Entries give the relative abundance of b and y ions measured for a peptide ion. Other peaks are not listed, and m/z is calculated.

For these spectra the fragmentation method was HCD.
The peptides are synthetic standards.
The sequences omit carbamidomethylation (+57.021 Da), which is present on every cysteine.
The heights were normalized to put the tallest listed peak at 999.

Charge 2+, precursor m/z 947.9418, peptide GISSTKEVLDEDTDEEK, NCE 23
147.113 | 176 [y1] / 276.155 | 255 [y2] / 405.198 | 654 [y3] / 574.320 | 162 [b6] /
621.273 | 639 [y5] / 703.362 | 553 [b7] / 736.300 | 187 [y6] / 802.430 | 823 [b8] /
819.373 | 203 [y14(2+)] / 862.889 | 875 [y15(2+)] / 865.342 | 999 [y7] / 915.515 | 646 [b9] /
980.369 | 786 [y8] / 1030.542 | 859 [b10] / 1093.453 | 679 [y9] / 1192.522 | 222 [y10] /
1274.611 | 452 [b12] / 1321.564 | 719 [y11] / 1490.686 | 273 [b14] / 1619.728 | 163 [b15]

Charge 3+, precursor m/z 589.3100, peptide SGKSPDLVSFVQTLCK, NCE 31
145.061 | 12 [b2] / 147.113 | 119 [y1] / 273.156 | 44 [b3] / 286.637 | 22 [b6(2+)] /
307.143 | 362 [y2] / 325.171 | 24 [y5(2+)] / 343.179 | 101 [b7(2+)] / 360.188 | 77 [b4] /
374.705 | 57 [y6(2+)] / 392.714 | 61 [b8(2+)] / 420.228 | 166 [y3] / 436.230 | 118 [b9(2+)] /
448.239 | 32 [y7(2+)] / 457.241 | 11 [b5] / 491.755 | 19 [y8(2+)] / 509.764 | 18 [b10(2+)] /
521.275 | 390 [y4] / 572.267 | 293 [b6] / 649.334 | 552 [y5] / 655.345 | 9 [y11(2+)] /
673.851 | 7 [b13(2+)] / 685.352 | 999 [b7] / 730.393 | 25 [b14(2+)] / 748.402 | 590 [y6] /
784.420 | 207 [b8] / 871.452 | 134 [b9] / 895.471 | 276 [y7] / 982.503 | 769 [y8] /
1018.520 | 96 [b10] / 1081.571 | 48 [y9] / 1117.589 | 18 [b11]

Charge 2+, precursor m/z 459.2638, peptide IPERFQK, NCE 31
147.113 | 56 [y1] / 211.144 | 12 [b2] / 275.171 | 5 [y2] / 340.187 | 4 [b3] /
354.195 | 3 [y5(2+)] / 386.211 | 5 [b6(2+)] / 402.722 | 999 [y6(2+)] / 422.240 | 5 [y3] /
496.288 | 7 [b4] / 578.341 | 39 [y4] / 643.356 | 6 [b5] / 707.383 | 126 [y5] /
771.415 | 28 [b6] / 804.436 | 517 [y6]

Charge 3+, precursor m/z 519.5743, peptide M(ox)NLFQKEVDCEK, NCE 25
147.113 | 431 [y1] / 262.086 | 380 [b2] / 325.644 | 47 [y5(2+)] / 375.170 | 228 [b3] /
436.186 | 224 [y3] / 454.213 | 258 [y7(2+)] / 454.221 | 258 [b7(2+)] / 518.242 | 176 [y8(2+)] /
522.238 | 82 [b4] / 551.213 | 418 [y4] / 591.777 | 999 [y9(2+)] / 648.319 | 745 [y10(2+)] /
650.281 | 351 [y5] / 705.340 | 343 [y11(2+)] / 779.324 | 343 [y6] / 907.419 | 153 [y7] /
907.434 | 153 [b7]

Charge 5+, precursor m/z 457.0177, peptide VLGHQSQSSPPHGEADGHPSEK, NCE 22
147.113 | 59 [y1] / 213.160 | 418 [b2] / 230.624 | 143 [y4(2+)] / 268.153 | 47 [b5(2+)] /
327.664 | 564 [y6(2+)] / 375.698 | 106 [b7(2+)] / 407.240 | 48 [b4] / 419.211 | 80 [b12(3+)] /
419.214 | 80 [b8(2+)] / 438.218 | 109 [b13(3+)] / 453.209 | 999 [y13(3+)] / 460.240 | 475 [y4] /
462.730 | 52 [b9(2+)] / 482.220 | 238 [y14(3+)] / 511.231 | 460 [y15(3+)] / 513.728 | 842 [y10(2+)] /
582.257 | 140 [y11(2+)] / 625.614 | 224 [y18(3+)] / 630.784 | 171 [y12(2+)] / 679.310 | 466 [y13(2+)] /
722.826 | 95 [y14(2+)] / 766.342 | 90 [y15(2+)] / 842.887 | 62 [b17(2+)]

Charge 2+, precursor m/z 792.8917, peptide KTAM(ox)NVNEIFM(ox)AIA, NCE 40
203.139 | 128 [y2] / 388.192 | 88 [b7(2+)] / 448.222 | 48 [b4] / 452.713 | 508 [b8(2+)] /
509.255 | 66 [b9(2+)] / 562.265 | 98 [b5] / 661.334 | 244 [b6] / 775.377 | 209 [b7] /
904.419 | 999 [b8] / 1017.503 | 565 [b9] / 1164.572 | 176 [b10]

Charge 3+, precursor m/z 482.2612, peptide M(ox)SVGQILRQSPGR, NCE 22
235.075 | 160 [b2] / 329.193 | 44 [y3] / 334.143 | 160 [b3] / 350.696 | 39 [y6(2+)] /
407.238 | 84 [y7(2+)] / 463.780 | 99 [y8(2+)] / 527.809 | 49 [y9(2+)] / 556.320 | 999 [y10(2+)] /
605.854 | 517 [y11(2+)] / 649.370 | 284 [y12(2+)]

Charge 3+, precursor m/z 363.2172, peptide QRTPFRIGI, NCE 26
132.102 | 250 [y1] / 143.087 | 19 [b2(2+)] / 189.123 | 262 [y2] / 193.611 | 50 [b3(2+)] /
285.167 | 165 [b2] / 302.207 | 67 [y3] / 351.719 | 278 [y6(2+)] / 386.215 | 375 [b3] /
393.722 | 551 [b6(2+)] / 402.242 | 46 [y7(2+)] / 450.264 | 72 [b7(2+)] / 458.309 | 763 [y4] /
478.775 | 999 [b8(2+)] / 480.293 | 255 [y8(2+)] / 605.377 | 819 [y5] / 630.336 | 56 [b5] /
702.430 | 450 [y6] / 803.477 | 109 [y7]

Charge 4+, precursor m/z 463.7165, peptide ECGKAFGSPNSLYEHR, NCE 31
156.593 | 38 [y2(2+)] / 175.119 | 228 [y1] / 290.081 | 28 [b2] / 302.646 | 111 [y4(2+)] /
312.178 | 483 [y2] / 339.170 | 326 [y8(3+)] / 359.188 | 60 [y5(2+)] / 402.704 | 76 [y6(2+)] /
441.220 | 385 [y3] / 459.725 | 115 [y7(2+)] / 508.251 | 558 [y8(2+)] / 521.595 | 28 [y14(3+)] /
551.767 | 74 [y9(2+)] / 568.245 | 21 [b11(2+)] / 580.278 | 41 [y10(2+)] / 604.284 | 999 [y4] /
653.812 | 23 [y11(2+)] / 689.331 | 37 [y12(2+)] / 717.368 | 210 [y5] / 804.400 | 354 [y6] /
837.356 | 48 [b8] / 918.443 | 223 [y7] / 1015.496 | 66 [y8]

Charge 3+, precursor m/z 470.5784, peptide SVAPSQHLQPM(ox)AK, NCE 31
147.113 | 485 [y1] / 187.108 | 948 [b2] / 218.150 | 130 [y2] / 258.145 | 297 [b3] /
420.723 | 107 [y7(2+)] / 462.238 | 774 [y4] / 528.269 | 217 [y9(2+)] / 576.795 | 994 [y10(2+)] /
590.297 | 168 [y5] / 612.314 | 999 [y11(2+)] / 703.381 | 154 [y6] / 840.440 | 181 [y7]

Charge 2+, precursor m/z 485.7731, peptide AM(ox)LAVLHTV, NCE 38
110.071 | 999 [imm H] / 118.086 | 44 [y1] / 219.080 | 860 [b2] / 219.134 | 198 [y2] /
332.164 | 226 [b3] / 356.193 | 694 [y3] / 403.201 | 36 [b4] / 469.277 | 159 [y4] /
502.269 | 24 [b5] / 568.345 | 94 [y5] / 639.382 | 161 [y6] / 752.466 | 108 [y7]

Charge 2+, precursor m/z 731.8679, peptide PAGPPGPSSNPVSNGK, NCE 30
147.113 | 36 [y1] / 169.097 | 61 [b2] / 204.134 | 78 [y2] / 226.119 | 123 [b3] /
318.177 | 75 [y3] / 323.171 | 92 [b4] / 405.209 | 187 [y4] / 420.224 | 37 [b5] /
477.246 | 98 [b6] / 493.749 | 16 [y10(2+)] / 504.278 | 10 [y5] / 570.786 | 94 [y12(2+)] /
601.330 | 150 [y6] / 619.312 | 999 [y13(2+)] / 647.823 | 455 [y14(2+)] / 661.330 | 17 [b8] /
683.341 | 45 [y15(2+)] / 715.373 | 29 [y7] / 748.362 | 19 [b9] / 802.405 | 24 [y8] /
862.405 | 104 [b10] / 889.437 | 16 [y9] / 959.458 | 18 [b11] / 986.490 | 143 [y10] /
1043.512 | 115 [y11] / 1058.526 | 54 [b12] / 1140.564 | 409 [y12] / 1145.559 | 21 [b13] /
1237.617 | 55 [y13] / 1259.601 | 16 [b14] / 1294.639 | 58 [y14] / 1365.676 | 25 [y15]

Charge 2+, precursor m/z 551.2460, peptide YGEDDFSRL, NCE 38
132.102 | 43 [y1] / 221.092 | 622 [b2] / 261.655 | 7 [y4(2+)] / 288.203 | 101 [y2] /
350.135 | 81 [b3] / 375.235 | 400 [y3] / 465.162 | 57 [b4] / 485.699 | 5 [b8(2+)] /
522.303 | 886 [y4] / 580.189 | 4 [b5] / 637.330 | 592 [y5] / 752.357 | 499 [y6] /
881.400 | 276 [y7] / 938.421 | 999 [y8]